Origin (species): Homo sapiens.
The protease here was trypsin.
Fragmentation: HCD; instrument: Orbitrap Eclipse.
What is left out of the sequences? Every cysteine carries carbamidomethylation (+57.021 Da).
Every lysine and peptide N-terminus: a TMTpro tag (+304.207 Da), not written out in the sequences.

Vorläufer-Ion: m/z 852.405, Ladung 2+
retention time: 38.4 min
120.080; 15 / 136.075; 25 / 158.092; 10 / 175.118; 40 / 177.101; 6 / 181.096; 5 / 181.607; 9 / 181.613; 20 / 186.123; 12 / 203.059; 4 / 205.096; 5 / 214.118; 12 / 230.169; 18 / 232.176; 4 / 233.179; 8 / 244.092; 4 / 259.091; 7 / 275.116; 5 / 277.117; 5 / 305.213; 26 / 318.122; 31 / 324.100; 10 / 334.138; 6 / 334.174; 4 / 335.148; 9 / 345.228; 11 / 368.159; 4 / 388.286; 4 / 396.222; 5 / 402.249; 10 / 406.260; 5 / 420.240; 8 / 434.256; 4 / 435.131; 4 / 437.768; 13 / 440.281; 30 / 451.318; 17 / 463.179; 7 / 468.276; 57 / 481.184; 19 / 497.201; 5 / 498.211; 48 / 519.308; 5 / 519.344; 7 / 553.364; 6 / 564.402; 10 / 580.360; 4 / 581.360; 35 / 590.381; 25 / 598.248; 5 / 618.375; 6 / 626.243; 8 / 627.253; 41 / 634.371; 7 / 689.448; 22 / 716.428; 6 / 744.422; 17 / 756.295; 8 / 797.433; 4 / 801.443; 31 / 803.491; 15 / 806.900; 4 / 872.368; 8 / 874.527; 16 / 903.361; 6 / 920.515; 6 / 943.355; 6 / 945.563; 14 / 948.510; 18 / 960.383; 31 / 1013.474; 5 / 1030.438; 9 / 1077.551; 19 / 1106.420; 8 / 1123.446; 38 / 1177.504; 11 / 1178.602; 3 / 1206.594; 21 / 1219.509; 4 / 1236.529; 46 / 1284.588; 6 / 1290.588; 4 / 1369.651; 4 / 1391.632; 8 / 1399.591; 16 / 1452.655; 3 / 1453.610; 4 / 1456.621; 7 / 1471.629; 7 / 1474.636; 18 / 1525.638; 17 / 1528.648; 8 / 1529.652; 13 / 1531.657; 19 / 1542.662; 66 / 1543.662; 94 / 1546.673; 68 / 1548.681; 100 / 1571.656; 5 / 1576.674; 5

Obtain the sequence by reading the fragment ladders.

With m/z 852.405 and charge 2+, the precursor has a neutral mass of 1702.795 Da.

y ions in order from the C-terminus, measured from water plus a proton (19.018):
y1 175.118: +156.100 = R
y2 335.148: +160.030 = C(+57.02)
y3 498.211: +163.063 = Y
y4 627.253: +129.042 = E
y5 756.295: +129.042 = E
y6 903.361: +147.066 = F
y7 960.383: +57.022 = G
y8 1123.446: +163.063 = Y
y9 1236.529: +113.083 = L/I
The whole peptide (MH+) lies 467.27 above the last y ion, matching Y with the terminal +304.21

We read the b series from the N-terminus, starting from a proton (1.007):
b1 468.276: +467.269 = Y with the terminal +304.21
b2 581.360: +113.084 = L/I
b3 744.422: +163.062 = Y
b4 801.443: +57.021 = G
b5 948.510: +147.067 = F
b6 1077.551: +129.041 = E
b7 1206.594: +129.043 = E
b8 1369.651: +163.057 = Y
Remaining mass between the last b ion and MH+ - H2O: 316.14 = a mass that would fit C(+57.02) + R

Sequence matched: YLYGFEEYCR (theoretical mass 1702.799 Da). Note that the steps do not separate L from I.

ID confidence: near certain
Interpreted peaks: imm. F = 120.080, imm. Y = 136.075, y1-NH3 = 158.092, y1 = 175.118, GF-CO internal = 177.101, GF internal = 205.096, EE internal = 259.091, FE internal = 277.117, tag ion = 305.213, y2-NH3 = 318.122, YC internal = 324.100, GFE internal = 334.138, LYG internal = 334.174, y2 = 335.148, YGF internal = 368.159, a1 = 440.281, GFEE internal = 463.179, b1 = 468.276, y3-NH3 = 481.184, YGFE internal = 497.201, y3 = 498.211, a2 = 553.364, b2 = 581.360, y4 = 627.253, a3 = 716.428, b3 = 744.422, y5 = 756.295, b4 = 801.443, y6 = 903.361, a5 = 920.515, y7-NH3 = 943.355, b5 = 948.510, y7 = 960.383, b6 = 1077.551, y8-NH3 = 1106.420, y8 = 1123.446, a7 = 1178.602, b7 = 1206.594, y9-NH3 = 1219.509, y9 = 1236.529, b8 = 1369.651